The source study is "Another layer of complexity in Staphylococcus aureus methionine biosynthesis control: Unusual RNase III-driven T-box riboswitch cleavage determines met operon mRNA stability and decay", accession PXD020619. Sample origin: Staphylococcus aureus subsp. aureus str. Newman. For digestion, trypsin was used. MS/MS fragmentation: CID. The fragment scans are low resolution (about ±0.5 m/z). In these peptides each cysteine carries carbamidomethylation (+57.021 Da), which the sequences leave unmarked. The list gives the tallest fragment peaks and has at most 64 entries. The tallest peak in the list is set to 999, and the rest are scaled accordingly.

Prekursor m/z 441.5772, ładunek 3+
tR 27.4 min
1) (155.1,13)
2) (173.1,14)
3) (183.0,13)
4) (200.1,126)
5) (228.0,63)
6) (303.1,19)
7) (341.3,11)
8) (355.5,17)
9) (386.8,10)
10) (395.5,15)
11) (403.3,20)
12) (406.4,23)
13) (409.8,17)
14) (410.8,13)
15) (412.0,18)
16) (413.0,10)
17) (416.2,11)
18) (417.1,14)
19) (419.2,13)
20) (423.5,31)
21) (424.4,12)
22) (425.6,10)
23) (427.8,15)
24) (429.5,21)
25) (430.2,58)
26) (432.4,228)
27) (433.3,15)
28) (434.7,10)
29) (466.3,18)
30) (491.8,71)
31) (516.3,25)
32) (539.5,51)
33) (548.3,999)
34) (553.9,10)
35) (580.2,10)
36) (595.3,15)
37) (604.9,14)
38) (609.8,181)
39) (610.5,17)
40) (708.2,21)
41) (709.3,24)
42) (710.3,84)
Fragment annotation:
m/z 516.3: y6
m/z 491.8: y10(2+)
m/z 548.3: y11(2+) +I
m/z 228.0: b2 +NI
m/z 539.5: y11-H2O(2+)
m/z 200.1: a2 or y2-H2O
Rank 1: NIINHSQAGAVAK
Est. probability: 90%
Mods: none
Formula: C56H95N19O18
Calculated monoisotopic mass: 1321.7102 Da
Mass error: -0.4 ppm
Explained intensity: 56%
Bond coverage: 3 of 12
Measured neutral mass: 1321.710 Da